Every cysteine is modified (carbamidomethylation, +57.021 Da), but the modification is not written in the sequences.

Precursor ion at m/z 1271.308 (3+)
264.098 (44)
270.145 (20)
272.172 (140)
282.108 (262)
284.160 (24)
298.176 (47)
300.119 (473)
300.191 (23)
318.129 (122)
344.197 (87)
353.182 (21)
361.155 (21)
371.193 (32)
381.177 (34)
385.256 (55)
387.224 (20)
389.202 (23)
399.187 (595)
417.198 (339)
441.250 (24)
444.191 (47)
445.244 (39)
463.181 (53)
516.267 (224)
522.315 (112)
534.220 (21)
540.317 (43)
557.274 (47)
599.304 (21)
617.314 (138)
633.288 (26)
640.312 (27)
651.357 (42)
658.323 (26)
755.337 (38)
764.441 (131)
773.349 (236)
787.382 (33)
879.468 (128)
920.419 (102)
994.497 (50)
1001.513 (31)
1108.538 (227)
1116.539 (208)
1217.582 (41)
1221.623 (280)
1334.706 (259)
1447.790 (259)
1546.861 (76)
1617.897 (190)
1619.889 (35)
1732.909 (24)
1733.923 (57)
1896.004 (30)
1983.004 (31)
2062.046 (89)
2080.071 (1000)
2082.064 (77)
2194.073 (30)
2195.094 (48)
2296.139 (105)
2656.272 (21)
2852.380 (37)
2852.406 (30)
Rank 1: [+42.0106]-STSVVTPVFPVSCLTDPSYDAVLLLNDDIEHLPR
Est. probability: 0.99
Elemental formula: C170H267N41O56S
Monoisotopic mass: 3810.9026 Da
Intensity explained: 81%
Cleavages seen: 24 of 33
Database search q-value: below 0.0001
Neutral mass: 3810.902 Da
Order not shown by the fragments: S1-S3, P7-F9, P10-V11, S12-L14, S18-Y19, P33-R34
Explained peaks:
ion	m/z
y2	272.17
PVS internal	284.16
VTP internal	298.18
b3-18	300.12
VVT internal	300.19
b3	318.13
PVF internal	344.20
SCL internal	361.16
y3	385.26
TSVV internal	387.22
a4	389.20
b4-18	399.19
b4	417.20
PVFP internal	441.25
PVSC internal	444.19
TPVF internal	445.24
DPSY internal	463.18
b5	516.27
y4	522.32
PSYDA internal	534.22
PVFPV internal	540.32
PVSCL internal	557.27
b6-18	599.30
b6	617.31
PSYDAV internal	633.29
y5	651.36
PVSCLT internal	658.32
y6	764.44
y7	879.47
y8	994.50
y9	1108.54
y10	1221.62
y11	1334.71
y12	1447.79
y13	1546.86
y14	1617.90
y15	1732.91
y17	1983.00
y18-18	2062.05
y18	2080.07
y19	2195.09
y20	2296.14
y23	2656.27
y25	2852.41

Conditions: In terms of species, the sample is from Schistosoma mansoni. Experimental condition: material: esophageal fragment; time: adult, 45 days after mouse infection. The peptides come from proteins digested with trypsin.